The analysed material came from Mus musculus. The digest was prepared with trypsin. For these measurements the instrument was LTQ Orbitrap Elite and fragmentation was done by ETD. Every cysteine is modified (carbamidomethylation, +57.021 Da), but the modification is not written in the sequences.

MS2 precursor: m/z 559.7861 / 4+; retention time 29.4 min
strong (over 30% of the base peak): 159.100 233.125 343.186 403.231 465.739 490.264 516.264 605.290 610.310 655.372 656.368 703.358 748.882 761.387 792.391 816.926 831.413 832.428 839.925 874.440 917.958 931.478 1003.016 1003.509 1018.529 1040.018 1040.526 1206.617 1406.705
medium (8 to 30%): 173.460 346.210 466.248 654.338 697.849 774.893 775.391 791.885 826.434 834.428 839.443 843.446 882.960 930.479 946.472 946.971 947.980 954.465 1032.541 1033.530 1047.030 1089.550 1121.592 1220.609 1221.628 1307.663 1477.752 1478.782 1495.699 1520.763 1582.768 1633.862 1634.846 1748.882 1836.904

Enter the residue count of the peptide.
Residues: 22.

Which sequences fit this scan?
QSLGSDRASVTSTSTSKPSSPR
Estimated confidence: almost certain, 98%

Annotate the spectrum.
z1 159.100
z3 343.186
z6 655.372
z8 843.446
z9 930.479
z9^2+ 465.739
z10^2+ 516.264
z12^2+ 610.310
z14^2+ 703.358
z16^2+ 816.926
z17^2+ 874.440
z18^2+ 917.958
z19^2+ 946.472
z20^2+ 1003.016
c2 233.125
c3 346.210
c4 403.231
c5 490.264
c6 605.290
c7 761.387
c8 832.428
c10 1018.529
c12 1206.617
c13 1307.663
c13^2+ 654.338
c14^2+ 697.849
c16 1582.768
c16^2+ 791.885
c19^2+ 947.980
c21^2+ 1040.018
z10+1 1032.541
z12+1 1220.609
z15+1 1477.752
z16+1 1633.862
z17+1 1748.882
c16^2+ isotope 792.391
z19^2+ isotope 946.971
z20^2+ isotope 1003.509
c21^2+ isotope 1040.526

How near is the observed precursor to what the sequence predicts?
The m/z calculates to 559.7846, so the error is +2.8 ppm.

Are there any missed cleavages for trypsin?
Yes, 1: after R7.